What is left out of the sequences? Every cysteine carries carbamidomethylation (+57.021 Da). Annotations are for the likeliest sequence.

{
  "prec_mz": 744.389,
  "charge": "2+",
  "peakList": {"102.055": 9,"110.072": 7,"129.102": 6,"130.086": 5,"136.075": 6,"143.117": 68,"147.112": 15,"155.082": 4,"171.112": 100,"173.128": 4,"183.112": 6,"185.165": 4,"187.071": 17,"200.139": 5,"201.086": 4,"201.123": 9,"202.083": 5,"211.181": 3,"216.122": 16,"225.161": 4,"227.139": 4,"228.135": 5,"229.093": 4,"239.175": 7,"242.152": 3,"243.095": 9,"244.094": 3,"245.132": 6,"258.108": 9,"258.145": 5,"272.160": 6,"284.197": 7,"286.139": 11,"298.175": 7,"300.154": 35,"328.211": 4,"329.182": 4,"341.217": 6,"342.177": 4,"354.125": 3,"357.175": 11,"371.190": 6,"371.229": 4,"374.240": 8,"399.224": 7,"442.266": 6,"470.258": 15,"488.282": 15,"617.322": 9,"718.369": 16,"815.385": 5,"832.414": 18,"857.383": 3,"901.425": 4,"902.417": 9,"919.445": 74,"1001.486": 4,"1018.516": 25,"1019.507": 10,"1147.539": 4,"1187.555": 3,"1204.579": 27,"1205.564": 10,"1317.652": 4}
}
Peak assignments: 102.055 -> E immonium, 129.102 -> y1-H2O, 130.086 -> y1-NH3, 143.117 -> a2, 147.112 -> y1, 171.112 -> b2, 187.071 -> internal GE, 200.139 -> internal NL-CO, 202.083 -> internal SN, 228.135 -> internal NL, 229.093 -> internal NN, 244.094 -> internal EN, 284.197 -> b3, 286.139 -> internal GEV, 300.154 -> internal IGE, 341.217 -> b4, 342.177 -> internal NNL, 374.240 -> y3, 399.224 -> internal VIGE, 442.266 -> a5, 470.258 -> b5, 488.282 -> y4, 617.322 -> y5, 718.369 -> y6, 815.385 -> y7-NH3, 832.414 -> y7, 901.425 -> y8-H2O, 902.417 -> y8-NH3, 919.445 -> y8, 1001.486 -> y9-NH3, 1018.516 -> y9, 1147.539 -> y10, 1187.555 -> y11-NH3, 1204.579 -> y11, 1317.652 -> y12
Interpretation: AVIGEVSNTENNLK
Chance of being right: 99%
Not ruled out: none close
Modified residues: none | Monoisotopic mass: 1486.7627 Da | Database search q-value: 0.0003 | Measured neutral mass: 1486.763 Da | Order taken from the database: A1-V2, N12-L13

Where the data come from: Protease: trypsin. Measured on Q Exactive. Charge deconvolution was applied to those fragments whose charge was readable.